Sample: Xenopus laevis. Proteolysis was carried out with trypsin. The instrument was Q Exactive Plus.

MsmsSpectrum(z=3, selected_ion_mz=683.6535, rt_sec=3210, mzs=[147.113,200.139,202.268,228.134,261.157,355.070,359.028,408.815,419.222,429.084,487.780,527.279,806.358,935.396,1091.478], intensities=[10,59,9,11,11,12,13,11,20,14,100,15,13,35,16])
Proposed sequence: NIADLMTQAGVEEEESANK (prob. 90%)
Monoisotopic mass: 2047.9368 Da
Mass error: +0.9 ppm
Bond coverage: 8 of 18
Fragment ions:
200.139  a2
935.396  y8
419.222  y4
1091.478  y10
527.279  b5
806.358  y7
228.134  b2
261.157  y2
147.113  y1